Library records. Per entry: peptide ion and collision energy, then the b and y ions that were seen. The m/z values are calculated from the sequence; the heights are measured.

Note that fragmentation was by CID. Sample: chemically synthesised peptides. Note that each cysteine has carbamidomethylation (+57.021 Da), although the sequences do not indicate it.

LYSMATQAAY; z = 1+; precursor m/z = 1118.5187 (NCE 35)
364.187 2 b3
452.214 3 y4
553.262 6 y5
566.264 5 b5
624.299 2 y6
667.312 8 b6
755.339 7 y7
795.371 25 b7
842.371 7 y8
866.408 54 b8
937.445 100 b9

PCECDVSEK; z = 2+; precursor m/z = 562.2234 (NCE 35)
231.632 2 y4²⁺
258.091 47 b2
276.155 10 y2
289.145 1 y5²⁺
363.187 46 y3
369.160 2 y6²⁺
387.133 24 b3
433.682 3 y7²⁺
462.256 93 y4
513.697 41 y8²⁺
547.164 37 b4
577.283 13 y5
662.191 100 b5
737.313 43 y6
761.259 27 b6
848.291 25 b7
866.356 99 y7
977.334 19 b8
1026.387 53 y8

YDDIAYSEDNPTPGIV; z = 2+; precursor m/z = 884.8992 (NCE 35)
385.245 26 y4
394.124 7 b3
486.292 2 y5
507.209 10 b4
578.246 16 b5
583.345 12 y6
697.388 11 y7
741.309 78 b6
812.415 21 y8
828.341 26 b7
941.457 25 y9
957.384 9 b8
1028.490 100 y10
1072.411 10 b9
1186.453 16 b10
1191.553 25 y11
1262.590 25 y12
1283.506 1 b11
1384.554 46 b12
1538.628 5 b14

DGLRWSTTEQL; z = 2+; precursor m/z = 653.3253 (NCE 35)
260.160 8 y2
286.140 1 b3
314.664 3 b5²⁺
389.203 5 y3
408.704 1 b7²⁺
442.241 12 b4
459.227 2 b8²⁺
490.251 9 y4
510.759 2 y8²⁺
523.749 13 b9²⁺
567.301 5 y9²⁺
587.778 100 b10²⁺
591.298 9 y5
595.812 18 y10²⁺
628.320 12 b5
678.330 5 y6
715.352 15 b6
816.400 26 b7
864.410 10 y7
917.448 22 b8
1020.511 4 y8
1046.490 32 b9
1133.595 28 y9
1174.549 2 b10

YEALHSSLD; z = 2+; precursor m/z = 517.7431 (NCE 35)
247.129 11 y2
293.113 40 b2
334.161 3 y3
351.166 2 b6²⁺
364.150 12 b3
371.690 2 y7²⁺
394.682 5 b7²⁺
421.193 7 y4
436.211 3 y8²⁺
451.224 47 b8²⁺
477.234 5 b4
558.252 12 y5
614.293 15 b5
671.336 12 y6
701.325 7 b6
742.373 100 y7
788.357 22 b7
871.416 7 y8
901.441 40 b8